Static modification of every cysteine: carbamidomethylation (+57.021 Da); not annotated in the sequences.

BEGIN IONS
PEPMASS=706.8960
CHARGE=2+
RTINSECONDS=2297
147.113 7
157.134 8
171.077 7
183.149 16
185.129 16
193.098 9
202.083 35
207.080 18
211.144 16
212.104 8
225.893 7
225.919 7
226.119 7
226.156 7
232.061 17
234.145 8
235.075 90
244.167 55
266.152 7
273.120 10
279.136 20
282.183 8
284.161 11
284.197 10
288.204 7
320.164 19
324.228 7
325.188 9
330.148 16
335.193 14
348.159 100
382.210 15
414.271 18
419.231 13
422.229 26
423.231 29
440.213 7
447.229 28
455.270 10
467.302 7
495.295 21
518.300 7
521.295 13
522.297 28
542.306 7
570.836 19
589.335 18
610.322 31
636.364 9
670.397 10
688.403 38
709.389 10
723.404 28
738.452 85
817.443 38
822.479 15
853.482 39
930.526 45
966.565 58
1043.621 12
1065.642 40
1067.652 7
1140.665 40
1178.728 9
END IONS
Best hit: M[Oxidation]SLVIDPNIGIPK
P(correct): 0.99
Calculated monoisotopic mass: 1411.7745 Da
Matched intensity: 54%
Backbone bonds with an ion: 8 of 12
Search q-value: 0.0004
Precursor neutral mass: 1411.777 Da
Peak labels: y1 (147.113), b2-CH4SO (171.077), int. IP-CO (183.149), a2 (207.080), int. IP (211.144), int. PN (212.104), y2-H2O (226.156), b2 (235.075), y2 (244.167), b3-CH4SO (284.161), int. IGI (284.197), a3 (320.164), int. PNI (325.188), b3-H2O (330.148), b3 (348.159), int. PNIG (382.210), y4 (414.271), a4 (419.231), int. IDPN (440.213), b4 (447.229), int. PNIGI (495.295), b5-H2O (542.306), y7 (738.452), y8 (853.482), y9 (966.565), y10 (1065.642), y11 (1178.728)

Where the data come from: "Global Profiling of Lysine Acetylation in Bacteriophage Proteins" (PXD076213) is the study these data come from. The study profiles lysine acetylation across the proteome of the Acinetobacter baumannii phage vB_AbaM_DLP3. It compares purified phage particles with phage-infected host cells sampled 15 minutes after infection, and tests several protein solubilisation methods (urea, RapiGest, deoxycholate) to improve coverage. Peptides were produced with trypsin as the protease. Instrument used: Q Exactive HF. Fragmentation used: HCD.